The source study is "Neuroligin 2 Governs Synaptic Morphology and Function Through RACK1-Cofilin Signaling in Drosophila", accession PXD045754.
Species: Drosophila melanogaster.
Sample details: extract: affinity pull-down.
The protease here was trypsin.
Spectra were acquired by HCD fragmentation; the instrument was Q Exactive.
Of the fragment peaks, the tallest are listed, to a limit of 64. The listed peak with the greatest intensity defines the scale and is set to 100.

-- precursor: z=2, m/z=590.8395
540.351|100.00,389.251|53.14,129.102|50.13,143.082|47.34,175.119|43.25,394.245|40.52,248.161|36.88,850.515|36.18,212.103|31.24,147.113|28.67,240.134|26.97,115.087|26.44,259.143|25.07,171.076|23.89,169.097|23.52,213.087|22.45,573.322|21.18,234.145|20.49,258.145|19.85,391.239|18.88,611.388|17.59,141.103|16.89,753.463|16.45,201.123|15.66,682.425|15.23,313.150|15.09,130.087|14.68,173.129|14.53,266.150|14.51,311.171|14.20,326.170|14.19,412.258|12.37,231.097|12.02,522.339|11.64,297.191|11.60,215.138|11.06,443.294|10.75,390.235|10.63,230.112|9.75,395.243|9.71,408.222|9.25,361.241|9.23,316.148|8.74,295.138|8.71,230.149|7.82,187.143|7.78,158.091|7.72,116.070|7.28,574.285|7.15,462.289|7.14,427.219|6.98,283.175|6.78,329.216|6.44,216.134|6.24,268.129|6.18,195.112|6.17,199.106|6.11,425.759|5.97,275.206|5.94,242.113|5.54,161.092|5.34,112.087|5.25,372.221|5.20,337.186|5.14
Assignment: AASTPAAAPPAKK
ID confidence: very high, 99%
Also possible: n/a
Modifications: none | Formula: C52H89N15O16 | Precursor error: +2.8 ppm | Matched intensity: 50% | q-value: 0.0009 | From protein: Large ribosomal subunit protein eL22 (RpL22, P50887) | Neutral mass: 1179.664 Da
Peak annotations: a2+ (115.09), y1-H2O+ (129.10), y1-NH3+ (130.09), b2+ (143.08), y1+ (147.11), b3-H2O+ (212.10), b3+ (230.11), internal PAA (240.13), internal APP (266.15), y2+ (275.21), internal PAK (297.19), internal PAAA (311.17), b4-H2O+ (313.15), y3-NH3+ (329.22), internal AAPP (337.19), internal PPAK (394.25), internal PAAAP (408.22), y9++ (425.76), y4+ (443.29), y5+ (540.35), y6+ (611.39), y7+ (682.43), y8+ (753.46), y9+ (850.52)